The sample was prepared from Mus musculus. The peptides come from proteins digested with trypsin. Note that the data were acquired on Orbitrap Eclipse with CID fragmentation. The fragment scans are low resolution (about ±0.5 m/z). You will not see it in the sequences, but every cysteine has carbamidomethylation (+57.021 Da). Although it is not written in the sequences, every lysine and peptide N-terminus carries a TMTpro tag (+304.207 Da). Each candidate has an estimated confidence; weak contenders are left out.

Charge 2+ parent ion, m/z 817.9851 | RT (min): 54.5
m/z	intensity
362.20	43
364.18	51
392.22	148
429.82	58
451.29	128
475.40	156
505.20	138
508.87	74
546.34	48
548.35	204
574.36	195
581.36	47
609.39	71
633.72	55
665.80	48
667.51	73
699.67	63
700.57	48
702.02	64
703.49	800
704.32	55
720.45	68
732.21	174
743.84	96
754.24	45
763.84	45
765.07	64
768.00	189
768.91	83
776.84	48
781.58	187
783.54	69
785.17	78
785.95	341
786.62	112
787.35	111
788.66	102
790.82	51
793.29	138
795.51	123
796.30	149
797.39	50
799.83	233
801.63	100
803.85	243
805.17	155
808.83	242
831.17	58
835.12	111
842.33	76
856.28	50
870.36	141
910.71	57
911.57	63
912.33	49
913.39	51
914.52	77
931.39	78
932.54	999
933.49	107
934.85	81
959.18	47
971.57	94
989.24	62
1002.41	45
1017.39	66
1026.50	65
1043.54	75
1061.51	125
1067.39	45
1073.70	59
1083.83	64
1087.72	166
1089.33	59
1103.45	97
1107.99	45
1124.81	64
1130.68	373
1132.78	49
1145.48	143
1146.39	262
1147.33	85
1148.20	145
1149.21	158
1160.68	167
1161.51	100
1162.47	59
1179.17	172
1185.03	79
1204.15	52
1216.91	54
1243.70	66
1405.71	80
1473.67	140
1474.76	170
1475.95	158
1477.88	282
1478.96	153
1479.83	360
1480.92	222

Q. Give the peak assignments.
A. 451.29 y1 +K, 609.39 y3 +GT, 932.54 y6 +PPE, 1061.51 y7 +E, 1160.68 y8 +V, 362.20 b1 +G, 475.40 b2 +I, 574.36 b3 +V, 703.49 b4 +E, 1026.50 b7 +PPE, 720.45 y4-H2O, 914.52 y6-H2O, 1043.54 y7-H2O, 546.34 a3, 704.32 b4 13C, 933.49 y6 13C, 1161.51 y8 13C

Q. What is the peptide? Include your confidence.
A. GIVEPPEGTK
Est. probability: 99%

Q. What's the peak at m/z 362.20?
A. The annotation at m/z 362.20 is b1, which stands for the first residue (G), charge 1+.